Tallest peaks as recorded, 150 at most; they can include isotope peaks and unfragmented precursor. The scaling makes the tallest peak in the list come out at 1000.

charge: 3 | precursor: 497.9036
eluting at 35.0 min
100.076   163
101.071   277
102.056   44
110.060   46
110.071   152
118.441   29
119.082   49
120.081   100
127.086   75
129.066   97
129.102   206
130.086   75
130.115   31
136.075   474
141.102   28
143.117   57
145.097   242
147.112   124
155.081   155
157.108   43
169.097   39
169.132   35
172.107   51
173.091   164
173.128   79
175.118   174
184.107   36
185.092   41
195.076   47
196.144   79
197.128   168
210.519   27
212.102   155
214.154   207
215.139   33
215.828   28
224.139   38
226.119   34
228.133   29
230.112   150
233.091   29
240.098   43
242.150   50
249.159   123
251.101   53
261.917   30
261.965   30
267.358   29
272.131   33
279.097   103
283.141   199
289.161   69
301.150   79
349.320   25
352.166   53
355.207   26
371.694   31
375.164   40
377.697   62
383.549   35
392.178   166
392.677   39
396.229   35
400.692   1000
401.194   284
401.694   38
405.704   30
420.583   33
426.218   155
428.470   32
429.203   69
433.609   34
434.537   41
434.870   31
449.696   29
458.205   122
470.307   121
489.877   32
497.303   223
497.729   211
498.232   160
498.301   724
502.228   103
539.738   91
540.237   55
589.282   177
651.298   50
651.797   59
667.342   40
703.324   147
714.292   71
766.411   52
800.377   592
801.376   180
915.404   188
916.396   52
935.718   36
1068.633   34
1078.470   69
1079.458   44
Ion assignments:
175.118  y(1)
289.161  y(2)
426.218  y(3)
589.282  y(4)
703.324  y(5)
352.166  y(5) 2+
800.377  y(6)
400.692  y(6) 2+
915.404  y(7)
458.205  y(7) 2+
1078.470  y(8)
539.738  y(8) 2+
173.091  b(2)
301.150  b(3)
157.108  y(1)-H2O
392.178  y(6)-NH3 2+
449.696  y(7)-NH3 2+
651.298  y(10)-H2O 2+
651.797  y(10)-NH3 2+
155.081  b(2)-H2O
283.141  b(3)-H2O
145.097  a(2)
184.107  int PN-CO
212.102  int PN
214.154  int QI-CO
230.112  int TQ
242.150  int QI
251.101  int YD-CO
279.097  int YD
375.164  int PNY
101.071  immonium Q
110.071  immonium H
136.075  immonium Y
392.677  y(6)-NH3 2+ iso1
401.194  y(6) 2+ iso1
401.694  y(6) 2+ iso2
540.237  y(8) 2+ iso1
801.376  y(6) iso1
Match: ATQIYDPNYHNR
Match confidence: very strong
Modifications: none
Explained intensity: 58%
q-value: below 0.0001
Protein match: Polysaccharide lyase (Mp_4g01700, A0AAF6B594)
Residues: 113-124
Species: Marchantia polymorpha
Measured neutral mass: 1490.689 Da

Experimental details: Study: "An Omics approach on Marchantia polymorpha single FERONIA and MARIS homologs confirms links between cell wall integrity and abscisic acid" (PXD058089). Taxonomy: Marchantia polymorpha. Sample details: run type: fraction series; material: thallus with rhizoids; pooled conditions: Tak-1, Tak-2, Mpfer-1, Mpmri-1; extract: strong cation exchange fractionation; fraction: SCX fraction 8. Proteins were subjected to digestion with trypsin. The fragmentation method was HCD, and the measurements were made on Q Exactive Plus.